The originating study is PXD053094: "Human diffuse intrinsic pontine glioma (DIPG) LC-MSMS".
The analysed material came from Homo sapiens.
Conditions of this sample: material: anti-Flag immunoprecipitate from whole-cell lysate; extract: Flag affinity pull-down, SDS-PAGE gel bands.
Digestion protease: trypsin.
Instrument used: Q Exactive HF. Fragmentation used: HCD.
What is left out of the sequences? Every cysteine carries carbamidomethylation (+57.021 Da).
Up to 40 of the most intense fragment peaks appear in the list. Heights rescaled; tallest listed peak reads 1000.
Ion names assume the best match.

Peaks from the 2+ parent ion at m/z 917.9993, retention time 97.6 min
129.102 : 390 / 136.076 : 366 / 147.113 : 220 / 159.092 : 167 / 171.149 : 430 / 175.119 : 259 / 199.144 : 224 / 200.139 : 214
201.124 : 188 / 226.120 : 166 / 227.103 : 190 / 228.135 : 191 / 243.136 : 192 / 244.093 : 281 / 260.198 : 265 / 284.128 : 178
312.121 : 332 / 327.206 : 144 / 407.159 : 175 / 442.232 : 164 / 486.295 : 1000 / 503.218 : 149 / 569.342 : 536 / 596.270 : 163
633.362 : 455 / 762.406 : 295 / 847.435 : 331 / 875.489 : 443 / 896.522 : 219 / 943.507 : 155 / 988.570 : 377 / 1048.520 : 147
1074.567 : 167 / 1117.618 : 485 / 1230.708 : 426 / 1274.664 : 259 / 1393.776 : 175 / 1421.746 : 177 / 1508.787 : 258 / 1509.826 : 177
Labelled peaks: y1 +K = 147.11, y2 +L = 260.20, y4 +PE = 486.30, y5 +F = 633.36, y6 +E = 762.41, y7 +L = 875.49, y8 +I = 988.57, y9 +E = 1117.62, y10 +L = 1230.71, y11 +Y = 1393.78, y12 +D = 1508.79, b2 +VV = 199.14, b3 +Q = 327.21, b4 +D = 442.23, y1-H2O = 129.10, a2 = 171.15, internal VQ-CO = 200.14, internal PE = 227.10, internal VQ = 228.14, internal LE = 243.14, internal QD = 244.09, internal QDY = 407.16, internal EFPE = 503.22, imm(Y) = 136.08
Putative IDs:
1. VVQDYLEILEFPELK (firm)
Explained intensity: 67%
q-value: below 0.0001
Species: Homo sapiens
Observed mass: 1833.984 Da
Order not shown by the fragments: P12-E13